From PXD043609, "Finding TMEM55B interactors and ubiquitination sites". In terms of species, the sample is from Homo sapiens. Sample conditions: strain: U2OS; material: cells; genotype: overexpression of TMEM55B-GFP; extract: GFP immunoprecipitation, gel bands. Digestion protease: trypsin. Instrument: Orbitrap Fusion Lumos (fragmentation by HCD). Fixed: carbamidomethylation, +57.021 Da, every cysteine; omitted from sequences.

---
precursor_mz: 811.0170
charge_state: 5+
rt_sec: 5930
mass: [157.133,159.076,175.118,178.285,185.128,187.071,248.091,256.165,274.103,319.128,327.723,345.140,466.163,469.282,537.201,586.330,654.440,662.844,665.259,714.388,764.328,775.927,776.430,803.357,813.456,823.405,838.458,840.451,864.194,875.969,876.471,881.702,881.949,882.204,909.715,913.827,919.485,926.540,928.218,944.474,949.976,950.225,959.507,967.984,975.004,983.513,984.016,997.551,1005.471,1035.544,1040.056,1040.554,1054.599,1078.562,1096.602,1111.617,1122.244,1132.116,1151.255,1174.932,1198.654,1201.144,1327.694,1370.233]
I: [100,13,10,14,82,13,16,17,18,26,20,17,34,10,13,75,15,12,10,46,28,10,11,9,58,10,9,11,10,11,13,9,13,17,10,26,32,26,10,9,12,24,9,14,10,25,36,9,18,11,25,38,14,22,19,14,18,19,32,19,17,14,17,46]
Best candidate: ALASGEASMEDLHPEIHALLQSAELLEEEAPDIPLRR - 99%
Theoretical neutral mass: 4050.0368 Da | Precursor mass error: +2.9 ppm | Backbone bonds with an ion: 22 of 36 | Source protein: Spatacsin (SPG11, Q96JI7) | Organism: Homo sapiens | Residues whose order the peaks leave open: A1-L2, S4-E6, D11-L12, P14-E15, I16-H17, A30-D32, I33-R36
Explained peaks: a2 = 157.133; internal AS = 159.076; y1 = 175.118; b2 = 185.128; internal GE = 187.071; b3 = 256.165; internal SGE = 274.103; y5²⁺ = 327.723; internal ASGE = 345.140; y8²⁺ = 469.282; y5 = 654.440; y11²⁺ = 662.844; y13²⁺ = 775.927; y13²⁺ 13C = 776.430; y22³⁺ = 838.458; y14²⁺ = 840.451; y15²⁺ = 875.969; y15²⁺ 13C = 876.471; y24³⁺ = 913.827; y16²⁺ = 919.485; y25³⁺ = 959.507; y17-NH3²⁺ = 975.004; y17²⁺ = 983.513; y17²⁺ 13C = 984.016; y27³⁺ = 1035.544; y18²⁺ = 1040.056; y18²⁺ 13C = 1040.554; y28³⁺ = 1078.562; y19²⁺ = 1096.602; y29³⁺ = 1122.244; y20²⁺ = 1132.116; y30³⁺ = 1151.255; y31³⁺ = 1174.932; y24²⁺ = 1370.233